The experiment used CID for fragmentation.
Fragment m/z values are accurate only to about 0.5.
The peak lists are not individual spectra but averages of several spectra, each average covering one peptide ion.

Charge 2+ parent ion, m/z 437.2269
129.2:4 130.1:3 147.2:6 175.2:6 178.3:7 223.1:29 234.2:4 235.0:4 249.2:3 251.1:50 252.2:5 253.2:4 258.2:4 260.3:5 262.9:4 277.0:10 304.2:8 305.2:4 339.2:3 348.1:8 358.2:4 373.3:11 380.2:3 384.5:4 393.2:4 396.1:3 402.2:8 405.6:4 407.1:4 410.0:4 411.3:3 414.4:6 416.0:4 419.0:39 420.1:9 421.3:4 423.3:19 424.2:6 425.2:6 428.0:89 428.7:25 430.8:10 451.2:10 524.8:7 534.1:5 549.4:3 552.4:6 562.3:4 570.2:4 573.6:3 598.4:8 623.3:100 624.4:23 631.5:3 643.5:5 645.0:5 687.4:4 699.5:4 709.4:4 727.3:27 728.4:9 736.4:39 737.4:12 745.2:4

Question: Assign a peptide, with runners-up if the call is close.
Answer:
#1 HLAEFEK, very strong

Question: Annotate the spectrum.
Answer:
147.2 → y1 +K
423.3 → y3 +FE
623.3 → y5 +AE
736.4 → y6 +L
251.1 → b2 +HL
451.2 → b4 +AE
598.4 → b5 +F
727.3 → b6 +E
258.2 → y2-H2O
304.2 → b3-H2O
709.4 → b6-H2O
223.1 → a2
428.0 → p-H2O++
424.2 → y3 iso1
624.4 → y5 iso1
728.4 → b6 iso1
737.4 → y6 iso1

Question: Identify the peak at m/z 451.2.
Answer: Peak at m/z 451.2, assigned b4: the first 4 residues (HLAE), charge 1+.